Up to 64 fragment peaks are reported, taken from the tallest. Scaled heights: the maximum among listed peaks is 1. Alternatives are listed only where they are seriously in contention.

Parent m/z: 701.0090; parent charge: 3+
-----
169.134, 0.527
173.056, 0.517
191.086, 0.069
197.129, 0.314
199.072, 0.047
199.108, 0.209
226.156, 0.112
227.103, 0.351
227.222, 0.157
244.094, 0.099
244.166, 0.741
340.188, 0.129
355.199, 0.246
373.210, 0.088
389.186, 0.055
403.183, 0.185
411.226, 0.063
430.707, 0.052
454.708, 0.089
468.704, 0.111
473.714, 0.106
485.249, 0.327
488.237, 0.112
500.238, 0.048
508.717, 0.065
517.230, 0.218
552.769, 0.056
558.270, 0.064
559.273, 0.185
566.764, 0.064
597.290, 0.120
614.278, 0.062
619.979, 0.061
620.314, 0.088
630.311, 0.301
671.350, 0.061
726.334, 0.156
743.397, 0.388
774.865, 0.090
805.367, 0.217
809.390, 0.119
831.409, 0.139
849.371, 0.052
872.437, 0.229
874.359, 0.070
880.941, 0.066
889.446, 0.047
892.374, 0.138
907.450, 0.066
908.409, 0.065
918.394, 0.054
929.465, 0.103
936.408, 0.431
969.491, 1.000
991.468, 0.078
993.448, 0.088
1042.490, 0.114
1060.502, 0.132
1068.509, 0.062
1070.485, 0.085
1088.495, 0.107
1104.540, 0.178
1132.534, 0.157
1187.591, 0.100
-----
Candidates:
- DGAPVITEMPVPELAADEPK with a sodium ion in place of a proton (+21.982 Da) (unlocalised) 90%
From protein: Eukaryotic translation initiation factor 4 gamma 1a isoform X1 (eif4g1a, A0A8M3B020)
Residues: 453-472
Species: Danio rerio
Fragment ions: y9 at 969.491; y2 at 244.166; internal-PV-CO at 169.134; b2 at 173.056; b9 at 936.408; y7 at 743.397; internal-PE at 227.103; y9++ at 485.249; internal-PV at 197.129; y6 at 630.311; y3-H2O at 355.199; y8 at 872.437; b8 at 805.367; internal-PE-CO at 199.108; y5 at 559.273; a11 at 1104.540; b11 at 1132.534; y15++ at 831.409; internal-PEL at 340.188; internal-PELAAD at 597.290; y4 at 488.237; y2-H2O at 226.156; y17++ at 929.465; b3 at 244.094; y14++ at 774.865; y17+++ iso1 at 620.314; y3 at 373.210; y16++ at 880.941; internal-PELA at 411.226; y17+++ at 619.979; b9-H2O at 918.394

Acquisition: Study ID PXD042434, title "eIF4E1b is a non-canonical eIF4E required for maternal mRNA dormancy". The origin of the sample is Danio rerio. Protein digestion was performed with trypsin. Which fragmentation method? HCD.